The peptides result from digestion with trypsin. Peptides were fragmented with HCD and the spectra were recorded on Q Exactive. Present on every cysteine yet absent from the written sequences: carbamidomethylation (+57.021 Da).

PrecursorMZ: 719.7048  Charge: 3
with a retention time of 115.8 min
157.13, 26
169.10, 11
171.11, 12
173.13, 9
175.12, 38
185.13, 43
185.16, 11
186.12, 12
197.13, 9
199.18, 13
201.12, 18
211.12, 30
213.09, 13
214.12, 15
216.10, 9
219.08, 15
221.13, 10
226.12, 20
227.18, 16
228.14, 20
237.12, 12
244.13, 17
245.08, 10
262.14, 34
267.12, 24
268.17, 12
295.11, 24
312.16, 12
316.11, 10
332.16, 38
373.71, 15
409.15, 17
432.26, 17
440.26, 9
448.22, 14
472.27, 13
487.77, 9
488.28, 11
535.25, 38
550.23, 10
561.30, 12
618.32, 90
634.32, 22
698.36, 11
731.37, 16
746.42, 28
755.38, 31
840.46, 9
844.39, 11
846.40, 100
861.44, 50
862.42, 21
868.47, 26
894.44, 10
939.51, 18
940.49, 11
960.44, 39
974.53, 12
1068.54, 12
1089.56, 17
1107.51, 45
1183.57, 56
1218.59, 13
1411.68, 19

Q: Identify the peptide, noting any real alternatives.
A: ARPFPEGLAEDIDKGEVSAR
Chance of being right: 0.99

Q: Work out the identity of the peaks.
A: 175.12 y1; 211.12 b2-NH3; 228.14 b2; 316.11 internal-AED; 373.71 y7++; 432.26 y4; 472.27 b4; 487.77 y9++; 561.30 y5; 618.32 y6; 698.36 b6; 746.42 y7; 755.38 b7; 861.44 y8; 868.47 b8; 939.51 b9; 974.53 y9; 1068.54 b10; 1089.56 y10; 1183.57 b11; 1218.59 y11; 1411.68 b13
Probable second peptide in the scan: LAM[Oxidation]FNPDVSWDK (2+), giving 185.13 b2; 262.14 y2; 332.16 b3; 448.22 y3; 535.25 y4; 634.32 y5; 846.40 y7; 960.44 y8; 1107.51 y9